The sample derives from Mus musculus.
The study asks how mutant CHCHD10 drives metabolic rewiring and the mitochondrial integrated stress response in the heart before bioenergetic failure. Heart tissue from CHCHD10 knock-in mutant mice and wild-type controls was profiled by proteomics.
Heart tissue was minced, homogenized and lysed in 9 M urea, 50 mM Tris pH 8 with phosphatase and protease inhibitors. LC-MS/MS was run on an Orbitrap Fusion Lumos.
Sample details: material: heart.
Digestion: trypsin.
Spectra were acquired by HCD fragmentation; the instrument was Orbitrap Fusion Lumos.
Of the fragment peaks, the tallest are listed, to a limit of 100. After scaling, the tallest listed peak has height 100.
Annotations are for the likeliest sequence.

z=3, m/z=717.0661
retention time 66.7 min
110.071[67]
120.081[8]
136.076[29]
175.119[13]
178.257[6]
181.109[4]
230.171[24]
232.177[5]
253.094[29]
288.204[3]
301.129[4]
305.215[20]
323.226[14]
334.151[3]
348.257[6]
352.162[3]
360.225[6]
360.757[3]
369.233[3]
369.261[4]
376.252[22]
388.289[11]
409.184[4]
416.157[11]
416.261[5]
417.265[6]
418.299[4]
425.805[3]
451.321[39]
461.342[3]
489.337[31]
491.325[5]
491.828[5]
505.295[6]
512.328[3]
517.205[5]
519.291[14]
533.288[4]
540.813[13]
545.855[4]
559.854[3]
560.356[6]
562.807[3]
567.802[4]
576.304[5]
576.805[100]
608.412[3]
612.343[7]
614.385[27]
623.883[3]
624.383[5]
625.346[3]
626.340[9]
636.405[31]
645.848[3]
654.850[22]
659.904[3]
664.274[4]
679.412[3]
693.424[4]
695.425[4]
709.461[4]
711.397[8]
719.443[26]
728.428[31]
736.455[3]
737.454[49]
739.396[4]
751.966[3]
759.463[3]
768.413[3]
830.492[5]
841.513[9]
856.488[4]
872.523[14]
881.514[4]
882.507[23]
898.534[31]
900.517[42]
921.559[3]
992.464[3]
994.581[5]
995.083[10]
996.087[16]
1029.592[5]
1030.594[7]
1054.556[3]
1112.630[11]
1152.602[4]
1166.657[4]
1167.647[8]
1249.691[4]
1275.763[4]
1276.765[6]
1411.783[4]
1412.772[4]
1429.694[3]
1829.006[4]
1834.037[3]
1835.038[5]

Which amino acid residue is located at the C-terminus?
Lysine, written K.

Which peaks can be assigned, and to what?
110.071 H immonium; 120.081 F immonium; 136.076 Y immonium; 253.094 int(HD); 301.129 int(YH); 305.215 cleaved tag; 348.257 a_1; 352.162 int(HDV); 376.252 b_1; 409.184 int(HDVG); 416.157 int(YHD); 451.321 y_1; 461.342 a_2; 489.337 b_2; 517.205 int(TYHD); 519.291 b_6++; 567.802 b_7-H2O++; 576.805 b_7++; 608.412 a_3; 614.385 y_2; 625.346 y_8++; 626.340 b_8++; 636.405 b_3; 645.848 b_9-H2O++; 654.850 b_9++; 709.461 a_4; 711.397 b_10++; 719.443 b_4-H2O; 728.428 y_3; 737.454 b_4; 768.413 b_11++; 841.513 y_4; 872.523 a_5; 881.514 y_5-NH3; 882.507 b_5-H2O; 898.534 y_5; 900.517 b_5; 1112.630 y_7; 1152.602 b_7; 1249.691 y_8

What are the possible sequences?
#1 [TMTpro]-AIFTYHDVGLNYK[TMTpro], fairly confident

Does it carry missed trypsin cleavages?
No missed cleavages.

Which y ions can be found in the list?
y1, y2, y3, y4, y5, y7 and y8.

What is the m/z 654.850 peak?
m/z 654.850 represents b_9++, namely the first 9 residues (AIFTYHDVG), charge 2+.